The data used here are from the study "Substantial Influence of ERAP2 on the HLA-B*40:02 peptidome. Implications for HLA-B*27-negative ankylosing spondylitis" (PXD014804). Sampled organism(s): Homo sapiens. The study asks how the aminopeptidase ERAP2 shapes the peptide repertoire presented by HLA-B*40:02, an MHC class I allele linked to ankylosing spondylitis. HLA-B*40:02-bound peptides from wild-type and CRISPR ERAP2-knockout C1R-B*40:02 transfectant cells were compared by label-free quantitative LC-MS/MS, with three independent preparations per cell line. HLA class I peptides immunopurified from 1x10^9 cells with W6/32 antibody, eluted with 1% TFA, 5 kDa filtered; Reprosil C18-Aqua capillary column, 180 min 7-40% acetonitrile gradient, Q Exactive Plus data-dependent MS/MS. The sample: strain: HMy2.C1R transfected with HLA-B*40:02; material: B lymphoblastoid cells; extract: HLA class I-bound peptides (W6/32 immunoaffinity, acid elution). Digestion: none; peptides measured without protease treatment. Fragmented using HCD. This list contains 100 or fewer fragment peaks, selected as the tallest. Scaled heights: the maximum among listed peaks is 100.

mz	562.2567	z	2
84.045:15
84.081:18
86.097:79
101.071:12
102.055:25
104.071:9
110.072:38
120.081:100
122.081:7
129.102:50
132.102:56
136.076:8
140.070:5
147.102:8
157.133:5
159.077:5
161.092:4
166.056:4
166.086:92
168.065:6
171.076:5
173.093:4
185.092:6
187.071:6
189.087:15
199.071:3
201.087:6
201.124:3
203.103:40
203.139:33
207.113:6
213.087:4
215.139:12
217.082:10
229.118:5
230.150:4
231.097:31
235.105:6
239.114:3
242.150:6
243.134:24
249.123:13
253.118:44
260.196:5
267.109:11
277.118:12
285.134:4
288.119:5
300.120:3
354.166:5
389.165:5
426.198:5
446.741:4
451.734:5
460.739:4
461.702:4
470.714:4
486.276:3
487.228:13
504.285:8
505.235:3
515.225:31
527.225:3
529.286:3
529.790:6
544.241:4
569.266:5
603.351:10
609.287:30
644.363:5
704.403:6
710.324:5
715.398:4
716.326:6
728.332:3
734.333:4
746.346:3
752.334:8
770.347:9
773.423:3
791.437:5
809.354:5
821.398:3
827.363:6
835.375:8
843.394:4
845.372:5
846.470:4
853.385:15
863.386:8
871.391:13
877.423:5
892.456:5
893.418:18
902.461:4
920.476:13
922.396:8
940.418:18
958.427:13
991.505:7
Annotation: 166.086 = y1 | 253.118 = y2 | 354.166 = y3 | 609.287 = y6 | 746.346 = y7 | 893.418 = y8 | 231.097 = b2 | 515.225 = b4 | 770.347 = b7 | 871.391 = b8 | 958.427 = b9 | 235.105 = y2-H2O | 728.332 = y7-H2O | 213.087 = b2-H2O | 752.334 = b7-H2O | 853.385 = b8-H2O | 940.418 = b9-H2O | 470.714 = b9-H2O²⁺ | 203.103 = a2 | 487.228 = a4 | 843.394 = a8 | 159.077 = internal GT | 161.092 = internal TS-CO | 171.076 = internal TS-H2O | 189.087 = internal TS | 249.123 = internal EF-CO | 277.118 = internal EF | 285.134 = internal FH | 84.045 = immonium E-H2O | 102.055 = immonium E | 110.072 = immonium H | 120.081 = immonium F
Sequence: TEFHPGTTSF [99%]
Modified residues: none; Calculated mass: 1122.4982 Da; Precursor error: +0.6 ppm; Intensity explained: 51%; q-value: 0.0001; Source protein: Sodium-coupled neutral amino acid symporter 2 (SLC38A2, Q96QD8); Organism: Homo sapiens; Measured neutral mass: 1122.499 Da; Order not fixed by the main ion series: T1-E2, P5-T7